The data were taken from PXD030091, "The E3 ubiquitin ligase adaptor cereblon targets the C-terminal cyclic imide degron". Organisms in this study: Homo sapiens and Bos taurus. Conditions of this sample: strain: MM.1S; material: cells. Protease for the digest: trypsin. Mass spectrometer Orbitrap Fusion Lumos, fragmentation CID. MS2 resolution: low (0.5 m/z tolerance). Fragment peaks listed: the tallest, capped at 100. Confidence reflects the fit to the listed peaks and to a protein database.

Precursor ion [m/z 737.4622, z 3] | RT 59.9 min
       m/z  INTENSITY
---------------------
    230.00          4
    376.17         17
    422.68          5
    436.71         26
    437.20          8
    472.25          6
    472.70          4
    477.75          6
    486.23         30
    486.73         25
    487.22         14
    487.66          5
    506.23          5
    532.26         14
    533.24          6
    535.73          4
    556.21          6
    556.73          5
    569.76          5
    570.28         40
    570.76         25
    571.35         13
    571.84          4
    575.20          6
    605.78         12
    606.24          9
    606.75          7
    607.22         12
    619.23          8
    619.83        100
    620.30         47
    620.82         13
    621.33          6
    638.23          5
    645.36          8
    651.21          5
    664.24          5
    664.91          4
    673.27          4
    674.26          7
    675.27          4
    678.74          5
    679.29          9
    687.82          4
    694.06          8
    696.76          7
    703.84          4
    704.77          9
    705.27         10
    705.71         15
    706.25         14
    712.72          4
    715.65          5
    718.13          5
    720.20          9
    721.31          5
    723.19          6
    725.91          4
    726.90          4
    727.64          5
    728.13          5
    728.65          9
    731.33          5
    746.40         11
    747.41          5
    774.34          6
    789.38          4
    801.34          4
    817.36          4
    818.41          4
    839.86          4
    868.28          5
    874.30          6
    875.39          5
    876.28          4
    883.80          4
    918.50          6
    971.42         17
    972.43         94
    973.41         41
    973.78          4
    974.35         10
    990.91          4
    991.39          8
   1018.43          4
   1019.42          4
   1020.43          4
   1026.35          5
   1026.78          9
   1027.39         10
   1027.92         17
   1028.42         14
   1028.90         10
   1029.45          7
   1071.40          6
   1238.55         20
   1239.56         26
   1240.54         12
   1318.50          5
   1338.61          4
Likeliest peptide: (tmt)-K(tmt)GDLTPPAVTPVSLK(tmt) (0.98)
Modified residues: a TMT 6/10/11-plex tag on the N-terminus, a TMT 6/10/11-plex tag on K1 and a TMT 6/10/11-plex tag on K15; Molecular formula: C93[13C]12H179N20[15N]3O27; Calculated mass: 2209.3654 Da; Intensity explained: 25%; Backbone bonds with an ion: 6 of 14; From protein: Nascent polypeptide-associated complex subunit alpha, muscle-specific form (NACA, E9PAV3); Protein positions: 1430-1444; Termini: one end was not made by the enzyme; Residues the ladder does not order: K1-L4, P7-A8, V9-T10, P11-L14
Assigned peaks: [(376.17, "y1"), (436.71, "b4(2+)"), (486.73, "y7(2+)"), (570.76, "y9(2+)"), (619.23, "y10(2+)"), (620.30, "b8(2+)"), (720.20, "b10(2+)"), (972.43, "y7"), (1238.55, "b8"), (1338.61, "y11")]